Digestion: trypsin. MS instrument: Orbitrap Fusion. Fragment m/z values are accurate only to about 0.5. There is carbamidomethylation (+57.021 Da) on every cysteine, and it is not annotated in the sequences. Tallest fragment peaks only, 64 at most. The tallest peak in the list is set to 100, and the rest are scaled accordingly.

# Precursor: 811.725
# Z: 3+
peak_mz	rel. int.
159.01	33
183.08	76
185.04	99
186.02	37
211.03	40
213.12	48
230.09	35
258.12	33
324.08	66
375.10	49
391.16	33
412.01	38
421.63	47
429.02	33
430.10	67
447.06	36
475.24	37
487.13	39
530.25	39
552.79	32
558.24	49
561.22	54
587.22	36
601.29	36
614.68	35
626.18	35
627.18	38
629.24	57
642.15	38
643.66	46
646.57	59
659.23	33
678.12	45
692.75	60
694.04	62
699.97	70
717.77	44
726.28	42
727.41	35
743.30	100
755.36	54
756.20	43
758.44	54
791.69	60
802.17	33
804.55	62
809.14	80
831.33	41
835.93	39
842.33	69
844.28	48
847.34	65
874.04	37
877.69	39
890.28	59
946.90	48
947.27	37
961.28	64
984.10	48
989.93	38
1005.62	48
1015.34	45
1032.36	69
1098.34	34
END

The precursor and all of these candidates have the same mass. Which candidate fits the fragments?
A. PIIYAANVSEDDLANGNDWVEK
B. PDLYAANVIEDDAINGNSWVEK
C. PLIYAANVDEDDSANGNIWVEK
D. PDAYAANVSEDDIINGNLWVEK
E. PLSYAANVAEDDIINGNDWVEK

(A)
The b and y ion matches total 12 for A, 4 for B, 9 for C, 5 for D and 7 for E.

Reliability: 99%
Marked peaks: b7+ at 743.30, a2+ at 183.08, y9+ at 1032.36, b8+ at 842.33, b3+ at 324.08, y7+ at 847.34, y8+ at 961.28, b6+ at 629.24, y4+ at 561.22, y3+ at 375.10, b5+ at 558.24, b2+ at 211.03, b4+ at 487.13, b11++ at 587.22, imm(W) at 159.01